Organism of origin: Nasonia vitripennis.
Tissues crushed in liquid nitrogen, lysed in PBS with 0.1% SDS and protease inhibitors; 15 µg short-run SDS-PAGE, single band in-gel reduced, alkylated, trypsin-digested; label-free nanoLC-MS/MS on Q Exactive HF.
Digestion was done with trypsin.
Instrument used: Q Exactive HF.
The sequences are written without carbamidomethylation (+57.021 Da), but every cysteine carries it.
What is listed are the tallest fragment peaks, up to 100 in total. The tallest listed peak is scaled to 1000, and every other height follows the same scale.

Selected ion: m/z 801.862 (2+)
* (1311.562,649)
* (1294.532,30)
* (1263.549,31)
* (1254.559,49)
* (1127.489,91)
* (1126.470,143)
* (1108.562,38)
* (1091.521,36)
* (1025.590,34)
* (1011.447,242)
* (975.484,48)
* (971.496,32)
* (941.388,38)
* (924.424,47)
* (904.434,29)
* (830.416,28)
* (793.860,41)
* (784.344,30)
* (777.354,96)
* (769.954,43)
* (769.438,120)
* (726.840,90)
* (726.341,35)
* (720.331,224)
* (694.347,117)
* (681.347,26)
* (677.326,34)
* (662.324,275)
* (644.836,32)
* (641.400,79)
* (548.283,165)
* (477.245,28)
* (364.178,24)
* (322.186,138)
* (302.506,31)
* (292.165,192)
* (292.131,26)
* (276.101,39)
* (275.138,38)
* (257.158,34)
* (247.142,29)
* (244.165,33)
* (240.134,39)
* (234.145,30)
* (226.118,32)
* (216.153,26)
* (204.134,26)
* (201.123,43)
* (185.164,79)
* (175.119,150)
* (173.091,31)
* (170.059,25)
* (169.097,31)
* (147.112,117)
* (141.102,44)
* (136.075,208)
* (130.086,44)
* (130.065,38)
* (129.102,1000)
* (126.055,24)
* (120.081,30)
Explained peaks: 175.12 = y(1), 322.19 = y(2), 548.28 = y(4), 662.32 = y(5), 777.35 = y(6), 924.42 = y(7), 1011.45 = y(8), 1126.47 = y(9), 1254.56 = y(10), 1311.56 = y(11), 720.33 = y(12)^2, 292.17 = b(2), 477.25 = b(4), 941.39 = b(8), 1294.53 = y(11)-NH3, 275.14 = b(2)-NH3, 1263.55 = b(11)-H2O, 120.08 = F immonium, 136.08 = Y immonium
Proposed sequence: YKGQDSFDNPEFR 99%
Elemental formula: C71H99N19O24; Explained intensity: 50%; Backbone bonds with an ion: 11 of 12; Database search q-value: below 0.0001; Protein: Fork-head domain-containing protein (A0A7M7T6Q7); Protein's organism: Nasonia vitripennis